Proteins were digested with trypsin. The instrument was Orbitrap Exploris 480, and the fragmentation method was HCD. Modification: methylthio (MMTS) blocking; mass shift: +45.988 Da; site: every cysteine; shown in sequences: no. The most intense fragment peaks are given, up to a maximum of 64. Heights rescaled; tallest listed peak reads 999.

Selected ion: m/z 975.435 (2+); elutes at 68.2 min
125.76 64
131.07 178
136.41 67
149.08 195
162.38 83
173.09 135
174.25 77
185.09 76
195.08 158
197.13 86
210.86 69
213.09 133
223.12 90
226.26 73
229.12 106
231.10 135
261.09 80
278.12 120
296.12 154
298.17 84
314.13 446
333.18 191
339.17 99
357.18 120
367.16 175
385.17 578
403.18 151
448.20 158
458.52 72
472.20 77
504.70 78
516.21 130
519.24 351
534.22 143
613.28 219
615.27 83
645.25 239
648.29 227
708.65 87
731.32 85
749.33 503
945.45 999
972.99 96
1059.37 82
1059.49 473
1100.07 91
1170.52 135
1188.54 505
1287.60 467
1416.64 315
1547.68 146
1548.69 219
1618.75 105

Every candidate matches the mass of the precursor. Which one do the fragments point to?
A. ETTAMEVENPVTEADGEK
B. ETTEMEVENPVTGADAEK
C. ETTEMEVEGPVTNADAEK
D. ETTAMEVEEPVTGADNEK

A.

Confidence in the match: almost certain, 99%
Fragment assignments: y(3) = 333.18 | y(4) = 448.20 | y(5) = 519.24 | y(6) = 648.29 | y(7) = 749.33 | y(9) = 945.45 | y(10) = 1059.49 | y(11) = 1188.54 | y(12) = 1287.60 | y(13) = 1416.64 | y(14) = 1547.68 | b(2) = 231.10 | b(4) = 403.18 | b(5) = 534.22 | y(7)-H2O = 731.32 | y(11)-H2O = 1170.52 | b(2)-H2O = 213.09 | b(3)-H2O = 314.13 | b(4)-H2O = 385.17 | b(5)-H2O = 516.21 | b(6)-H2O = 645.25 | int. TA = 173.09 | int. PV = 197.13 | int. EV = 229.12 | int. ME = 261.09 | int. PVT = 298.17 | int. EVEN = 472.20 | int. PVTEAD = 613.28 | y(14) isotope = 1548.69